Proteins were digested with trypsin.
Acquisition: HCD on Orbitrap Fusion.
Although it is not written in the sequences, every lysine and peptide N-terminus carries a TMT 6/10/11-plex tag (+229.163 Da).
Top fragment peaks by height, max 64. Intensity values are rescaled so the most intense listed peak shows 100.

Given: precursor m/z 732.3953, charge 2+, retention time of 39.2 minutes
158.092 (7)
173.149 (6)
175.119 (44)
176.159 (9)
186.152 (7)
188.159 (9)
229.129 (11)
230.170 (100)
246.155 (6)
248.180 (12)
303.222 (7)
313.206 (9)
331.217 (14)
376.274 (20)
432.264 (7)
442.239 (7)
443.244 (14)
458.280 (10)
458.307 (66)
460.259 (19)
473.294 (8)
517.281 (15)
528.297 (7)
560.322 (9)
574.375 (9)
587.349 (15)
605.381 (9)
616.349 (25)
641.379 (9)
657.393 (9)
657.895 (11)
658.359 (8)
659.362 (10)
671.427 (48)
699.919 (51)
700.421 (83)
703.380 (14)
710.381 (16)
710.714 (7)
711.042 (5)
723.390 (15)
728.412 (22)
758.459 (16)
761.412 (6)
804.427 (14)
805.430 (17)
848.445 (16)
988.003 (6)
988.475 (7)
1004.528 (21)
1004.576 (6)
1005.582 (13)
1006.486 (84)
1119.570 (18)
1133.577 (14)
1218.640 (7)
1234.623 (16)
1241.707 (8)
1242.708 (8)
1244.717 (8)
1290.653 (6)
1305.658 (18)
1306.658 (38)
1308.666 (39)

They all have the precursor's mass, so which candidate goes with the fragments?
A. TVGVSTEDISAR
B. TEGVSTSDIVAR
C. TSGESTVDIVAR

Answer: B
b and y ions matched: 5 for A, 16 for B and 8 for C.

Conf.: confident, 99%
Ions assigned:
ion	m/z
y1-NH3	158.092
y1	175.119
y2-NH3	229.129
cleaved tag	230.170
y2	246.155
a1	303.222
b1	331.217
a2	432.264
y4	458.307
b2	460.259
b3	517.281
b4	616.349
b5	703.380
prec-H2O^2	723.390
y7	761.412
b6	804.427
y8	848.445
b8-H2O	988.475
y10	1004.528
b8	1006.486
b9	1119.570
y11	1133.577
b10	1218.640